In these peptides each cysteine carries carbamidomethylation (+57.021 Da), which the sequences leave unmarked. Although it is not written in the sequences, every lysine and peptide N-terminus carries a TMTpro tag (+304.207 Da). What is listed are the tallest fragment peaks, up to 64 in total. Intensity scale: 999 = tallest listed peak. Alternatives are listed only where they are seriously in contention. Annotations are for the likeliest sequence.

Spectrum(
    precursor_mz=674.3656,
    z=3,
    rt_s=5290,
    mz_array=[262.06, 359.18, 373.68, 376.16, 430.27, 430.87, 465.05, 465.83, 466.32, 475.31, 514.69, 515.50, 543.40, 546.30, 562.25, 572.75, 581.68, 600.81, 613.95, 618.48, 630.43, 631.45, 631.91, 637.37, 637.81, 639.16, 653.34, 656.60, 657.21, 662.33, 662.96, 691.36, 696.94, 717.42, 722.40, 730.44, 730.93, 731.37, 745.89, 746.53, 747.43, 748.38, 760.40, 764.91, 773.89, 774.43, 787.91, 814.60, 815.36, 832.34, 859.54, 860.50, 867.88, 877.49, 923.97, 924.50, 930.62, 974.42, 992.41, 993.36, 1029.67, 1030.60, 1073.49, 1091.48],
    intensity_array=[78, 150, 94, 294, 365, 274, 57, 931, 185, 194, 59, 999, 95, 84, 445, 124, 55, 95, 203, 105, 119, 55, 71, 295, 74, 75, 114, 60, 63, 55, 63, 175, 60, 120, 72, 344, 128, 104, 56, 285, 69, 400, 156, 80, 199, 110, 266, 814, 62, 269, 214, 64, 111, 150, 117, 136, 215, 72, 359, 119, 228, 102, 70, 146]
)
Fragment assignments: y2 +SR = 262.06, y3 +N = 376.16, y4 +V = 475.31, y5 +S = 562.25, y6 +E = 691.36, y7 +G = 748.38, y8 +E = 877.49, y9 +D = 992.41, y10 +V = 1091.48, y10++ = 546.30, y11++ +A = 581.68, b3 +SLI = 618.48, b4 +Q = 746.53, b5 +I = 859.54, b6 +A = 930.62, b6++ = 465.83, b7 +V = 1029.67, b7++ = 515.50, b9++ +DE = 637.37, b11++ +GE = 730.44, b12++ +S = 773.89, b15++ +VNS = 923.97, y3-NH3 = 359.18, y9-H2O = 974.42, y10-H2O = 1073.49, b12-H2O++ = 764.91, b13-H2O++ = 814.60, b5++ or y8-H2O++ = 430.27, y11-H2O++ or b8++ = 572.75, b4 M+1 = 747.43, b5 M+1 = 860.50, y9 M+1 = 993.36, b7 M+1 = 1030.60
Possible peptides:
- SLIQIAVDEGESVNSR, probability 99%
Modifications: only the fixed ones | Precursor error: -0.6 ppm | Share of listed intensity explained: 71% | Source protein: N-formylglutamate deformylase (KY5_4140, A0A291QC61) | Termini: one end was not made by the enzyme | Order not shown by the fragments: S1-I3

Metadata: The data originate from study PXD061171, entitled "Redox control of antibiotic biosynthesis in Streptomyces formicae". Sample source (organism): Streptomyces formicae. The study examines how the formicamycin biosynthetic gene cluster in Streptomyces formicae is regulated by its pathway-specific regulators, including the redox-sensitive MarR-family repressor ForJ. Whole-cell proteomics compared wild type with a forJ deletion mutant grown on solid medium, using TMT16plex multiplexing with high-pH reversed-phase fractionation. Experimental condition: material: whole-cell biomass; medium: SFM agar; time: 5 days growth. Proteins were digested with trypsin. Spectra were recorded on Orbitrap Eclipse using CID fragmentation. MS2 resolution: low (0.5 m/z tolerance).